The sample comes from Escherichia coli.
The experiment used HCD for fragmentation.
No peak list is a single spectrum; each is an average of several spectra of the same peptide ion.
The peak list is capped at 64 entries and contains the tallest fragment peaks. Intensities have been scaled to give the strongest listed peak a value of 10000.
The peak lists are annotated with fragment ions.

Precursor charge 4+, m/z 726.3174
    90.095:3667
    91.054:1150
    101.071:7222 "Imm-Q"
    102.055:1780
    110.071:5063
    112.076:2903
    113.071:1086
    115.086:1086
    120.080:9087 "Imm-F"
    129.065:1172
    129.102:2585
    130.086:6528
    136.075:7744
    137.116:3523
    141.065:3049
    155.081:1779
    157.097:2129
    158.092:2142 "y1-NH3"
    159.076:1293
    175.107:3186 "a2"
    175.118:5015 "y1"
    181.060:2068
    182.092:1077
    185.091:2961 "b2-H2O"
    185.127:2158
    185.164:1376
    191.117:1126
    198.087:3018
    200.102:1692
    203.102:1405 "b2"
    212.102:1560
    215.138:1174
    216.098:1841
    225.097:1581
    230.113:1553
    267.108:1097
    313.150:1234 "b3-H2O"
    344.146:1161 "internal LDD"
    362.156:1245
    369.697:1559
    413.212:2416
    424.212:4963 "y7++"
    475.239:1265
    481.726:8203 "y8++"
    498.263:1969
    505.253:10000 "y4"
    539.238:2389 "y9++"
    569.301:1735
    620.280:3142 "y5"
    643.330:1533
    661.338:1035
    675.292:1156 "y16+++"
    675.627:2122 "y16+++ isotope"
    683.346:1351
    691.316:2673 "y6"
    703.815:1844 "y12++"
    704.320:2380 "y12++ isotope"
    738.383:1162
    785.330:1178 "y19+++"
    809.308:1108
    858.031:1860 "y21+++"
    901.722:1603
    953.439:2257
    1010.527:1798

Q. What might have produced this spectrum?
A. TTQAFSQDC(+57.02)RWDTLDDDRAN(+0.98)GC(+57.02)IR
Confidence: firm, 99%
Also possible: none